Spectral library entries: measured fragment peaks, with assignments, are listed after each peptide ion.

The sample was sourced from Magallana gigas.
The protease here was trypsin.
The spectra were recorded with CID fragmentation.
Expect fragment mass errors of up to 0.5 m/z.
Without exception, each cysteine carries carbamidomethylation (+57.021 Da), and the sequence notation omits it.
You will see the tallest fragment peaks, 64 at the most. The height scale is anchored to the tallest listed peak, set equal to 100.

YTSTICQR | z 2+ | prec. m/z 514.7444
192.2 15
237.2 14 a2
247.3 4 b2-18
265.3 21 b2
303.4 4 y2
334.3 5 b3-18
365.0 6
371.1 25
372.0 5
373.9 25 y6-18^2
378.1 5
378.8 11
379.5 7
382.8 7
401.2 4
433.4 4
435.4 7
453.4 4 b4
457.2 5
463.4 36 y3
464.5 4 y3 M+1
471.5 4
473.5 5
474.1 4
475.2 4
479.3 6
481.4 4
482.7 15
483.6 12
484.4 4
486.5 4
487.6 6
488.5 10
492.6 8
496.0 9
497.0 100
498.0 8
500.5 4
502.3 12
503.1 8
503.9 4
505.1 33
505.9 89 precursor-18^2
506.9 4
530.3 5
548.3 11 b5-18
566.3 6 b5
576.4 16 y4
577.4 4 y4 M+1
578.9 4
632.7 3
647.6 6
649.7 8
677.5 14 y5
678.5 4 y5 M+1
746.4 5 y6-18
750.5 6
756.5 4
764.4 90 y6
765.4 14 y6 M+1
784.5 7
785.4 4
800.5 6
830.6 4
Confidence: confident, 99%

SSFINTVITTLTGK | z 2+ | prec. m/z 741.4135
304.2 15 b3-18
305.3 10 y3
322.2 11 b3
407.4 6 a4
418.5 5 y4
435.3 15 b4
519.4 17 y5
549.4 5 b5
614.3 4
620.4 40 y6
621.4 5 y6 M+1
632.4 6 b6-18
633.4 6 b6-17
645.7 14
650.4 7 b6
654.6 14 y12^2
696.6 3
698.2 4
699.5 3
713.5 19
714.6 15
715.5 4
716.6 4
719.3 3
720.6 3
723.7 32
724.6 5
728.9 4
730.8 5
731.5 21 b7-18
732.6 100 precursor-18^2
733.5 89 y7
734.6 14 y7 M+1
749.5 6 b7
758.8 3
780.2 4
832.6 31 y8
833.6 8 y8 M+1
844.6 11 b8-18
845.5 9
846.8 4
862.5 11 b8
863.6 4 b8 M+1
933.6 26 y9
934.6 8 y9 M+1
935.6 6
945.6 5 b9-18
946.5 4
963.6 8 b9
1029.7 16 y10-18
1030.6 13
1031.6 3
1046.6 3 b10-18
1047.6 60 y10
1048.6 18 y10 M+1
1064.7 4 b10
1142.7 4 y11-18
1143.8 6 y11-17
1159.7 9 b11-18
1160.7 17 y11
1161.7 4 y11 M+1
1177.7 4 b11
1278.8 5 b12
1279.8 3 b12 M+1
Confidence: confident, 99%